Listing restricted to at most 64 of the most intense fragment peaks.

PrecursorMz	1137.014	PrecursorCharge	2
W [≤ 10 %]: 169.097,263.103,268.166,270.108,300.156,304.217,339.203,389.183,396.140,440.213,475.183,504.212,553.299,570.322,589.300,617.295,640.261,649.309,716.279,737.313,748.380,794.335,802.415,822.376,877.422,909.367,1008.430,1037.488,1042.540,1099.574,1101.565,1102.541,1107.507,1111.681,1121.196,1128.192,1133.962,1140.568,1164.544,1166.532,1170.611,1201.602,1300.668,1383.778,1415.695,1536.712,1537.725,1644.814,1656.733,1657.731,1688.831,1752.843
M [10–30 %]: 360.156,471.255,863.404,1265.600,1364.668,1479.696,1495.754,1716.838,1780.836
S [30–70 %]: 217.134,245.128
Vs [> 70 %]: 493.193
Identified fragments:
493.193,y4
245.128,PF internal
217.134,PF-CO internal
1780.836,b16
360.156,PFD internal
1364.668,b12
1479.696,b13
1265.600,b11
1716.838,b16-CH4SO
1657.731,y14 isotope
1166.532,b10
396.140,y3
475.183,y4-H2O
1415.695,b13-CH4SO
1537.725,b14 isotope
589.300,a6
1300.668,b12-CH4SO
1752.843,a16
794.335,y7
1656.733,y14
1037.488,b9
748.380,PWHEVV internal
1536.712,b14
268.166,GLP internal
263.103,FD internal
640.261,y5
649.309,PWHEV internal
737.313,y6
553.299,b6-CH4SO
1107.507,y10
1201.602,b11-CH4SO
270.108,N[Deamidated]GP internal
504.212,b5
617.295,b6
300.156,b3
909.367,y8
440.213,b5-CH4SO
1008.430,y9
Candidate peptides: {"LGEM[Oxidation]GLPWHEVVN[Deamidated]GPFPFDD": "very high, 99%"}
Formula: C105H145N23O32S | Precursor neutral mass: 2272.013 Da

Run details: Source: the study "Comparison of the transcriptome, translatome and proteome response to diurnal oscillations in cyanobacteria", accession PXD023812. The sample originates from Synechocystis sp. PCC 6803 substr. GT-I. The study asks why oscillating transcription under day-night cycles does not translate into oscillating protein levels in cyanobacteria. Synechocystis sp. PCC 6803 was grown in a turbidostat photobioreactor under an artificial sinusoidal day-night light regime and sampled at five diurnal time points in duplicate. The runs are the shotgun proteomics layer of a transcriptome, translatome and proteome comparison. Recorded for this sample: strain: PCC 6803 substrain GT-I; material: cells; medium: BG-11; setting: turbidostat photobioreactor, artificial day-night light regime, 7% CO2. Protease for the digest: trypsin. Precursors were fragmented using HCD; instrument: Q Exactive HF.